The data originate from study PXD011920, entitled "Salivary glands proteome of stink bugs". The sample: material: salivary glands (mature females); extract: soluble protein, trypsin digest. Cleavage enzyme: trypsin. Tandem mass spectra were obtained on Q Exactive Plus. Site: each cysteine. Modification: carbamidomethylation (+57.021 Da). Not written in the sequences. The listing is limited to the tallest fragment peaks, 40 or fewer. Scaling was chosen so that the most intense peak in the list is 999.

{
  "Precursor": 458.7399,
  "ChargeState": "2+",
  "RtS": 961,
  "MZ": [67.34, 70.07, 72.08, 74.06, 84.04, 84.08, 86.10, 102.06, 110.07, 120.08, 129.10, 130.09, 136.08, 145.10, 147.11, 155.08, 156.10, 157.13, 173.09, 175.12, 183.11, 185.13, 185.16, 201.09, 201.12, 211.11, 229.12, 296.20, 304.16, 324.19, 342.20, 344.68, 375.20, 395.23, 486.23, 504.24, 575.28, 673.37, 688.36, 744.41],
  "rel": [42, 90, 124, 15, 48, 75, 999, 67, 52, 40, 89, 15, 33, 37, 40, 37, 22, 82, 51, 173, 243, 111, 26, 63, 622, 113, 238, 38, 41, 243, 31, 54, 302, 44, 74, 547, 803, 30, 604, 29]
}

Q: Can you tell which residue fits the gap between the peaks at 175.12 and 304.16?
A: The two peaks differ by 129.04; this matches glutamate (E), residue mass 129.04.

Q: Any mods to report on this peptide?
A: Modifications to report: none.

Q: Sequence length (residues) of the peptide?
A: Residues: 8.

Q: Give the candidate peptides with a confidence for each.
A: EVLAEAER
Conf.: 99%
Also possible: none close

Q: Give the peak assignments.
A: 72.08 immonium V | 84.04 immonium E-18 | 86.10 immonium L/I | 102.06 a1 | 157.13 int(LA-28) | 173.09 int(AE-28) | 175.12 y1 | 185.13 int(LA) | 201.09 int(AE) | 201.12 a2 | 211.11 b2-18 | 229.12 b2 | 304.16 y2 | 324.19 b3-18 | 342.20 b3 | 344.68 y6(2+) | 375.20 y3 | 395.23 b4-18 | 486.23 y4-18 | 504.24 y4 | 575.28 y5 | 688.36 y6

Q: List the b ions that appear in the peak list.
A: b2 and b3.

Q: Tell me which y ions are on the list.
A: y1, y2, y3, y4, y5 and y6.

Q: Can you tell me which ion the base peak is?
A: It is immonium L/I at m/z 86.10: the immonium ion of leucine or isoleucine.